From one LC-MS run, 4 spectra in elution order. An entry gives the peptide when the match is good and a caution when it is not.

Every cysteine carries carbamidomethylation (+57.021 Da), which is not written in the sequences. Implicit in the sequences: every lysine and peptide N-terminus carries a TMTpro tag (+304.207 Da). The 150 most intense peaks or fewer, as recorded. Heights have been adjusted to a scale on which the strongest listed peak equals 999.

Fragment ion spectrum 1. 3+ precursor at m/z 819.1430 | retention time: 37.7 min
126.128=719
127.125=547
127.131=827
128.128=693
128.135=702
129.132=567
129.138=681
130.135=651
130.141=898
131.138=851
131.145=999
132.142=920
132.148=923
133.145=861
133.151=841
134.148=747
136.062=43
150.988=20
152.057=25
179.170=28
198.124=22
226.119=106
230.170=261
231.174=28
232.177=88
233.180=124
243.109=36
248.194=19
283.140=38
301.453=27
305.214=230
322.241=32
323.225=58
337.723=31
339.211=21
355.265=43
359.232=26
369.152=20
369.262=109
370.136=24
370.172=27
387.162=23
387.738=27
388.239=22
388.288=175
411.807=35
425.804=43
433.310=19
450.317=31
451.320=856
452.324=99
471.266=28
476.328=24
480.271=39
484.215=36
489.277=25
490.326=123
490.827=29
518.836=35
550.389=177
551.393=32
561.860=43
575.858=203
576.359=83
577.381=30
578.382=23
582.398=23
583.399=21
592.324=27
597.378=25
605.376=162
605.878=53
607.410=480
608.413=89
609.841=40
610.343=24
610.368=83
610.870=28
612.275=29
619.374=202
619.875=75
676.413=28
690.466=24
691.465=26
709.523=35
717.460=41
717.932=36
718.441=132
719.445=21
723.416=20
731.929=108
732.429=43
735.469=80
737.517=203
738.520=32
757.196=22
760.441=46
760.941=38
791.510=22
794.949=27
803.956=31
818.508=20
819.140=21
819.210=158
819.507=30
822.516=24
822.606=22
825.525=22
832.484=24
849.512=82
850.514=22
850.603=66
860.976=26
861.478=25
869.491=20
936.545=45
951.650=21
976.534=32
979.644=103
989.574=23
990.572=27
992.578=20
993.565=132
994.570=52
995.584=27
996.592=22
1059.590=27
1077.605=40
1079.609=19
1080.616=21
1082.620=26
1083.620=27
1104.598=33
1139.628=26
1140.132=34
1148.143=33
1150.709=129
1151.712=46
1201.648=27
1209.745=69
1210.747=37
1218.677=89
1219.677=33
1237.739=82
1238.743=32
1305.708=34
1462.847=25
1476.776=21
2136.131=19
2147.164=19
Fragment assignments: -
Putative peptide: not identified

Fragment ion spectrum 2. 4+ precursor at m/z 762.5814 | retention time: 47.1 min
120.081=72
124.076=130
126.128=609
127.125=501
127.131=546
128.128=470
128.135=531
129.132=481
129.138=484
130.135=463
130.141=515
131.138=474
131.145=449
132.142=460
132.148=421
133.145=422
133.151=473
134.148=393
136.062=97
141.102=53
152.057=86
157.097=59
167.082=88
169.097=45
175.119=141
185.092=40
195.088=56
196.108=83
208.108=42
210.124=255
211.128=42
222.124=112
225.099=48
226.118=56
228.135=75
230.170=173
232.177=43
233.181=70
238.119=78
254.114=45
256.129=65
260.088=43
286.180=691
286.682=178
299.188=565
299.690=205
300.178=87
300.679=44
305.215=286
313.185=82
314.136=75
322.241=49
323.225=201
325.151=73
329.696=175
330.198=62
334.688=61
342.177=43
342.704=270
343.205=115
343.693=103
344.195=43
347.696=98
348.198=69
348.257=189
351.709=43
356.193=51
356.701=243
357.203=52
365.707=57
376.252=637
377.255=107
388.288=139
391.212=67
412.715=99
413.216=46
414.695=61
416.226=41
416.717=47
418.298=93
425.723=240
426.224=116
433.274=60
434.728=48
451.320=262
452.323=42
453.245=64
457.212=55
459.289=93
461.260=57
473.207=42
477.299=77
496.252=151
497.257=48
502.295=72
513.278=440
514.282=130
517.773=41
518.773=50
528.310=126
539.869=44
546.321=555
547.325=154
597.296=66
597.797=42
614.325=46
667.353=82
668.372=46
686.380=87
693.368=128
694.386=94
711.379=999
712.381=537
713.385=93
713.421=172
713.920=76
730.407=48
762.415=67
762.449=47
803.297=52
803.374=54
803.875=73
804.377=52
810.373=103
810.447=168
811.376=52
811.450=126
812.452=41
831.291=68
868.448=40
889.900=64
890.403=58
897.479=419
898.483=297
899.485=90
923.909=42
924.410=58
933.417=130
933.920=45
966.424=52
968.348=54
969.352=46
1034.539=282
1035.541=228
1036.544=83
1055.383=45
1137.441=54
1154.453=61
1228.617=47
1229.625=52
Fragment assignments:
* 175.12 = y1 +R
* 416.23 = y4 +GPS
* 513.28 = y5 +P
* 614.33 = y6 +T
* 711.38 = y7 +P
* 356.19 = y7++
* 810.45 = y8 +V
* 897.48 = y9 +S
* 1034.54 = y10 +H
* 517.77 = y10++
* 1228.62 = y12 +GH
* 803.37 = y15++ +FDD
* 376.25 = b1 +A
* 477.30 = b2 +T
* 342.18 = y3-NH3
* 496.25 = y5-NH3
* 597.30 = y6-NH3
* 693.37 = y7-H2O
* 923.91 = y18-H3PO4++
* 459.29 = b2-H2O
* 546.32 = b3-H3PO4
* 730.41 = b5-H3PO4
* 810.37 = b5-H2O
* 348.26 = a1
* 238.12 = int(TPG-H2O)
* 256.13 = int(TPG)
* 120.08 = imm. F
* 305.22 = intact tag
* 126.13 = reporter
* 127.13 = reporter
* 127.13 = reporter
* 128.13 = reporter
* 128.14 = reporter
* 129.13 = reporter
* 129.14 = reporter
* 130.14 = reporter
* 130.14 = reporter
* 131.14 = reporter
* 131.15 = reporter
* 132.14 = reporter
* 132.15 = reporter
* 133.15 = reporter
* 133.15 = reporter
* 134.15 = reporter
* 377.26 = b1 M+1
* 497.26 = y5-NH3 M+1
* 514.28 = y5 M+1
* 547.33 = b3-H3PO4 M+1
* 712.38 = y7 M+1
* 713.39 = y7 M+2
* 803.88 = y15++ M+1
* 804.38 = y15++ M+2
* 811.38 = b5-H2O M+1
* 811.45 = y8 M+1
* 812.45 = y8 M+2
* 898.48 = y9 M+1
* 899.49 = y9 M+2
* 924.41 = y18-H3PO4++ M+1
* 1035.54 = y10 M+1
* 1036.54 = y10 M+2
* 1229.63 = y12 M+1
Putative peptide: ATS[Phospho]PSSSVS[Phospho]GDFDDGHHSVPTPGPSR isolated at M+2 [0.60] or ATS[Phospho]PSSS[Phospho]VSGDFDDGHHSVPTPGPSR isolated at M+2 [0.20] or ATS[Phospho]PSS[Phospho]SVSGDFDDGHHSVPTPGPSR isolated at M+2 [0.15]

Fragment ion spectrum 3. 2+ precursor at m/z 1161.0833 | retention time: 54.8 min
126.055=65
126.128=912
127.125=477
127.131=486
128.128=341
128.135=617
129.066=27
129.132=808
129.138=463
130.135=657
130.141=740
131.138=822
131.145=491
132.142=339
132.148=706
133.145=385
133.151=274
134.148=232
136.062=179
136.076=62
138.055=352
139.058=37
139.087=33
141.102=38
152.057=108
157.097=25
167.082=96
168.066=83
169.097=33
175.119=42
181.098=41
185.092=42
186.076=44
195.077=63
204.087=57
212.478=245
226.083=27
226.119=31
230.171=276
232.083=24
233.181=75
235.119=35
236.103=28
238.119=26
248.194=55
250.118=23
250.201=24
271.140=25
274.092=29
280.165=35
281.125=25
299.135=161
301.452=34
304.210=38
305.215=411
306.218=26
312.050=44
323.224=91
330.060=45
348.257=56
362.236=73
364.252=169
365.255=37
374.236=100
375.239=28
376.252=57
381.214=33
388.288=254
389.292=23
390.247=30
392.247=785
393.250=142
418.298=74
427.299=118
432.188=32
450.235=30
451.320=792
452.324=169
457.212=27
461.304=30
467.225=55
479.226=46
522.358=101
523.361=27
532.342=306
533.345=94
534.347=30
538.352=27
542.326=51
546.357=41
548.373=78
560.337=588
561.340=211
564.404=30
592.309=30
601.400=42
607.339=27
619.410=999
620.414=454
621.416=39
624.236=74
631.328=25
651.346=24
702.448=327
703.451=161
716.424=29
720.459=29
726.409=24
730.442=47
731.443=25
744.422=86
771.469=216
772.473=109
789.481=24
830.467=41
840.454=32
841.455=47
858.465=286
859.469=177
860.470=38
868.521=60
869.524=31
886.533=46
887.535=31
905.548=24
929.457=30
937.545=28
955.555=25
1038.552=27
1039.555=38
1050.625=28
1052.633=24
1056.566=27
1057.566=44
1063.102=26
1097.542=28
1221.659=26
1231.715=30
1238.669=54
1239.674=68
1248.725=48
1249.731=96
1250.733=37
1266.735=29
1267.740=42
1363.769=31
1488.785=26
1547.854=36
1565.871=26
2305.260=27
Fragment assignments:
* 451.32 = y1 +K
* 522.36 = y2 +A
* 619.41 = y3 +P
* 392.25 = b1 +S
* 560.34 = b3 +PA
* 744.42 = b5 +PS
* 858.47 = b6 +N
* 1056.57 = b8 +PT
* 601.40 = y3-H2O
* 702.45 = y4-H3PO4
* 789.48 = y5-H3PO4
* 886.53 = y6-H3PO4
* 542.33 = b3-H2O
* 726.41 = b5-H2O
* 840.45 = b6-H2O
* 1038.55 = b8-H2O
* 1238.67 = b10-H3PO4
* 364.25 = a1
* 461.30 = a2
* 532.34 = a3
* 716.42 = a5
* 830.47 = a6
* 141.10 = int(PA-CO)
* 157.10 = int(PS-CO)
* 167.08 = int(PS-H2O)
* 169.10 = int(PA)
* 185.09 = int(PS)
* 281.13 = int(PSN-H2O)
* 299.14 = int(PSN)
* 467.23 = int(PAPSN)
* 305.22 = intact tag
* 126.13 = reporter
* 127.13 = reporter
* 127.13 = reporter
* 128.13 = reporter
* 128.14 = reporter
* 129.13 = reporter
* 129.14 = reporter
* 130.14 = reporter
* 130.14 = reporter
* 131.14 = reporter
* 131.15 = reporter
* 132.14 = reporter
* 132.15 = reporter
* 133.15 = reporter
* 133.15 = reporter
* 134.15 = reporter
* 306.22 = intact tag M+1
* 365.26 = a1 M+1
* 393.25 = b1 M+1
* 452.32 = y1 M+1
* 523.36 = y2 M+1
* 533.35 = a3 M+1
* 534.35 = a3 M+2
* 561.34 = b3 M+1
* 620.41 = y3 M+1
* 621.42 = y3 M+2
* 703.45 = y4-H3PO4 M+1
* 841.46 = b6-H2O M+1
* 859.47 = b6 M+1
* 860.47 = b6 M+2
* 887.54 = y6-H3PO4 M+1
* 1039.56 = b8-H2O M+1
* 1057.57 = b8 M+1
* 1239.67 = b10-H3PO4 M+1
Putative peptide: SPAPSNPTLS[Phospho]PST[Phospho]PAK isolated at M+1 [0.55] or SPAPSNPTLS[Phospho]PS[Phospho]TPAK isolated at M+1 [0.40]

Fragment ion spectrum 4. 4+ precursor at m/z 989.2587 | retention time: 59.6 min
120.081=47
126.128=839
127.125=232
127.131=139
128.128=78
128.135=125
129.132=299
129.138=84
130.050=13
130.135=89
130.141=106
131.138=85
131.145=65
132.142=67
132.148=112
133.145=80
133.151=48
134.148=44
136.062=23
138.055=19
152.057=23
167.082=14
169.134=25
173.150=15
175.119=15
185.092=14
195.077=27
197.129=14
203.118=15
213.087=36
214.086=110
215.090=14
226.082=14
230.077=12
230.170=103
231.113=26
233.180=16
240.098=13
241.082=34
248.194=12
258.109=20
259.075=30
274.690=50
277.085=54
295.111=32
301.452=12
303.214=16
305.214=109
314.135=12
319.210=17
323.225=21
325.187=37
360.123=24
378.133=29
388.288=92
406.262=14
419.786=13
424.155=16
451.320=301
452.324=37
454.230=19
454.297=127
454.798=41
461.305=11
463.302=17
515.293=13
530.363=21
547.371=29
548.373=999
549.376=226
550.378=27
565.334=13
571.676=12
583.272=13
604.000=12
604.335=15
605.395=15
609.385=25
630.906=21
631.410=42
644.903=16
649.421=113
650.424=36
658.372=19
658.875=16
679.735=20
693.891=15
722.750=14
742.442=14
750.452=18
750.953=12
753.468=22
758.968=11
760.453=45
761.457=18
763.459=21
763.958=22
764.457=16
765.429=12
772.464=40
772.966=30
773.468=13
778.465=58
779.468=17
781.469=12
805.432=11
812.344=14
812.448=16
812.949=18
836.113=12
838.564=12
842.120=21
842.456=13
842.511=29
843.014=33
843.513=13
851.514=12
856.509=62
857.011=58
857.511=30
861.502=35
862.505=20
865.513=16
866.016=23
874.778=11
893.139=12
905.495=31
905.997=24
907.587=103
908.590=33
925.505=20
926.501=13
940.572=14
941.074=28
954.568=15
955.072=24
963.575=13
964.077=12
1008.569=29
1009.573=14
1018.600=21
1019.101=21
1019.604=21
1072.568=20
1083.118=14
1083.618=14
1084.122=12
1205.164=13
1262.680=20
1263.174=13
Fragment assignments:
* 451.32 = y1 +K
* 548.37 = y2 +P
* 274.69 = y2++
* 649.42 = y3 +T
* 778.47 = y4 +E
* 925.51 = y5 +M[Oxidation]
* 1072.57 = y6 +F
* 406.26 = b1 +T
* 838.56 = b2 +K
* 419.79 = b2++
* 658.37 = b6++
* 693.89 = b7++ +A
* 905.50 = b12++
* 604.00 = b12+++
* 530.36 = y2-H2O
* 631.41 = y3-H2O
* 760.45 = y4-H2O
* 861.50 = y5-CH4SO
* 1008.57 = y6-CH4SO
* 907.59 = b3-H3PO4
* 454.30 = b3-H3PO4++
* 609.39 = b6-H3PO4++
* 644.90 = b7-H3PO4++
* 772.46 = b10-H3PO4++
* 812.45 = b10-H2O++
* 856.51 = b12-H3PO4++
* 954.57 = b14-H3PO4++
* 1018.60 = b15-H3PO4++
* 1083.12 = b16-H3PO4++
* 169.13 = int(PV-CO)
* 197.13 = int(PV)
* 230.08 = int(ND)
* 240.10 = int(QE-H2O)
* 258.11 = int(QE)
* 259.08 = int(M[Oxidation]E-H2O)
* 277.09 = int(M[Oxidation]E)
* 295.11 = int(FM[Oxidation])
* 325.19 = int(PVQ)
* 360.12 = int(M[Oxidation]ET-H2O)
* 378.13 = int(M[Oxidation]ET)
* 424.16 = int(FM[Oxidation]E)
* 454.23 = int(PVQE)
* 583.27 = int(PVQEE)
* 120.08 = imm. F
* 305.21 = intact tag
* 126.13 = reporter
* 127.13 = reporter
* 127.13 = reporter
* 128.13 = reporter
* 128.14 = reporter
* 129.13 = reporter
* 129.14 = reporter
* 130.14 = reporter
* 130.14 = reporter
* 131.14 = reporter
* 131.15 = reporter
* 132.14 = reporter
* 132.15 = reporter
* 133.15 = reporter
* 133.15 = reporter
* 134.15 = reporter
* 452.32 = y1 M+1
* 454.80 = b3-H3PO4++ M+1
* 549.38 = y2 M+1
* 550.38 = y2 M+2
* 604.34 = b12+++ M+1
* 650.42 = y3 M+1
* 658.88 = b6++ M+1
* 761.46 = y4-H2O M+1
* 772.97 = b10-H3PO4++ M+1
* 773.47 = b10-H3PO4++ M+2
* 779.47 = y4 M+1
* 812.95 = b10-H2O++ M+1
* 857.01 = b12-H3PO4++ M+1
* 857.51 = b12-H3PO4++ M+2
* 862.51 = y5-CH4SO M+1
* 906.00 = b12++ M+1
* 908.59 = b3-H3PO4 M+1
* 926.50 = y5 M+1
* 955.07 = b14-H3PO4++ M+1
* 1009.57 = y6-CH4SO M+1
* 1019.10 = b15-H3PO4++ M+1
* 1019.60 = b15-H3PO4++ M+2
* 1083.62 = b16-H3PO4++ M+1
* 1084.12 = b16-H3PO4++ M+2
Putative peptide: TKS[Phospho]PGRAPGTPAPVQEENDSTAFM[Oxidation]ETPK isolated at M+2 [0.99]

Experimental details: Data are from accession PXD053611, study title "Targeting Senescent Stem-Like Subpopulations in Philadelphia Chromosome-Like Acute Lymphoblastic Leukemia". organism=Mus musculus. Sample conditions: run type: fraction series; material: leukemia cells from xenograft; health: CRLF2-rearranged Ph-like B-cell acute lymphoblastic leukemia; treatment: ruxolitinib in vivo; extract: TiO2 phosphopeptide enrichment; mixed channels: ruxolitinib 0, 3, 7, 28, 56 days in two xenograft models; fraction: 11. The digest was prepared with trypsin. These are HCD spectra acquired on Q Exactive HF.